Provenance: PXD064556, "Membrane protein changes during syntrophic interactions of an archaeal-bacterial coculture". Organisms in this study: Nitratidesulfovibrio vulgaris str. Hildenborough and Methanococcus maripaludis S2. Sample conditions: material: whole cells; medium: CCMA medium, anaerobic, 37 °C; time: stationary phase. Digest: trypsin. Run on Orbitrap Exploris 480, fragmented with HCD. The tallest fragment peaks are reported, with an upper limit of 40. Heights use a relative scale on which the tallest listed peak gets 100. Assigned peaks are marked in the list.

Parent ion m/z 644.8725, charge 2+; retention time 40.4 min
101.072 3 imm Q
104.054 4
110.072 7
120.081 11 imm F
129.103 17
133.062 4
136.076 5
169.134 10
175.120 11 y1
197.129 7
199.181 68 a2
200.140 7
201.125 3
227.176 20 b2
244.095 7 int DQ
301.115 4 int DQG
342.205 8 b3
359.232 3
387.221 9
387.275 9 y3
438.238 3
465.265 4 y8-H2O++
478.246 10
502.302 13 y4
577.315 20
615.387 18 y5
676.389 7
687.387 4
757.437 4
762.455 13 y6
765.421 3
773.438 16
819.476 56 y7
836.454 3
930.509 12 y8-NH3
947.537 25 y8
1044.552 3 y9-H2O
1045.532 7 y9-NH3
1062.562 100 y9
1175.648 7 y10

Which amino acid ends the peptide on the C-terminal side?
Arginine (R).

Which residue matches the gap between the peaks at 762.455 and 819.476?
The spacing of 57.021 matches glycine (G), whose residue mass is 57.021.

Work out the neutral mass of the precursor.
Taking the proton mass 1.00728 off the m/z and then multiplying by 2 gives 1287.730 Da.

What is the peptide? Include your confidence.
LIDQGFLDLVR, 0.99
Likely co-fragmented peptide: KLEIGLMKPFDQLPPDKVLDAVPVVTAMR, 5+, precursor 644.97. Ions: y4 478.246, y5 577.315, y6 676.389, y7 773.438